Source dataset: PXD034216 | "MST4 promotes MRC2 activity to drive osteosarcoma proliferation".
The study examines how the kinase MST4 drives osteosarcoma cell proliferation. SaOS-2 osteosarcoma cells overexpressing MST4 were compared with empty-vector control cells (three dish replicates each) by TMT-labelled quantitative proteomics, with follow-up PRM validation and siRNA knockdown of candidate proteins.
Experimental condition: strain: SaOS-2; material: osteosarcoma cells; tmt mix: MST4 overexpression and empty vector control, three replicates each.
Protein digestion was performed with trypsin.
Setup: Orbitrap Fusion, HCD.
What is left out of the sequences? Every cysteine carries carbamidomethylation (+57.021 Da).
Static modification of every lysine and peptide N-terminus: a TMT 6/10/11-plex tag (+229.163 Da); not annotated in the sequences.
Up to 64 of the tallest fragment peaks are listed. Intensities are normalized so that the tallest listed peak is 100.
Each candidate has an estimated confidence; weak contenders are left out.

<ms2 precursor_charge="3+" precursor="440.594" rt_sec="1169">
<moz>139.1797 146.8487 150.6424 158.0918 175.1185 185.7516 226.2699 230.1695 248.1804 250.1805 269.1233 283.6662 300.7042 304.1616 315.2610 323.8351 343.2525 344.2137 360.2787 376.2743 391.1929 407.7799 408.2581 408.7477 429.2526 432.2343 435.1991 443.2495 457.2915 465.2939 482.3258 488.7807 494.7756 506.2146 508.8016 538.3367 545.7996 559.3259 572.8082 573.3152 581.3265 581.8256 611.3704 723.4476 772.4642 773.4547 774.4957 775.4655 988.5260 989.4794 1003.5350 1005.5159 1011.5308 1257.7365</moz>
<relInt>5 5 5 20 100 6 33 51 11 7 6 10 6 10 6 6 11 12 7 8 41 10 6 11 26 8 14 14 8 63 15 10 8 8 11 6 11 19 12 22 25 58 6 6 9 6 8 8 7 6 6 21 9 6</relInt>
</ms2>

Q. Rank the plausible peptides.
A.
#1 NLKDSER (confidence 0.99)

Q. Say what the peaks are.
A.
y1-NH3: 158.09
y1: 175.12
cleaved tag: 230.17
y2: 304.16
b1: 344.21
y3: 391.19
b3^2: 407.78
y5^2: 432.23
b2: 457.29
b4^2: 465.29
y6^2: 488.78
y4: 506.21
b5^2: 508.80

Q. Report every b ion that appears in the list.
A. b1, b2, b3, b4 and b5.